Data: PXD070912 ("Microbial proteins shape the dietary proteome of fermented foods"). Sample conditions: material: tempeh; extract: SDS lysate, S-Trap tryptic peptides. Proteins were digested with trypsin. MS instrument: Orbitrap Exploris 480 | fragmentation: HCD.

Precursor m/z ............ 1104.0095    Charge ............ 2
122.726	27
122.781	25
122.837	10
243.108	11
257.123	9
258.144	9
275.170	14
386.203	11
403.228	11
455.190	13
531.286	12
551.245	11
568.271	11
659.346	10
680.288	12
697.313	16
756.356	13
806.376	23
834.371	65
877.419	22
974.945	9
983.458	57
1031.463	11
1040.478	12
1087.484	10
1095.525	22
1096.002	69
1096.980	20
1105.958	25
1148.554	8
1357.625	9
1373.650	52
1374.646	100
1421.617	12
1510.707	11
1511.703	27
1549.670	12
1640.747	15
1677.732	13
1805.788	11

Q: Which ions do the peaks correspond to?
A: y(2) 275.170; y(3) 403.228; y(4) 531.286; y(5) 659.346; y(11) 1373.650; y(12) 1510.707; b(3) 243.108; b(5) 455.190; b(6) 568.271; b(7) 697.313; b(8) 834.371; y(2)-NH3 258.144; y(3)-NH3 386.203; y(17)-NH3++ 1031.463; b(6)-NH3 551.245; b(7)-NH3 680.288; a(8) 806.376

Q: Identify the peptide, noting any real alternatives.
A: AGNPDIEHPETMQQQQQQK
Estimated probability: 99%

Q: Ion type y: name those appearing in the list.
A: y2, y3, y4, y5, y11 and y12.

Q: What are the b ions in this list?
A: b3, b5, b6, b7 and b8.

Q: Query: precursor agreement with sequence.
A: The error is -1.3 ppm, given a calculated m/z of 1104.0109.

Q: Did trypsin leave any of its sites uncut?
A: No missed sites.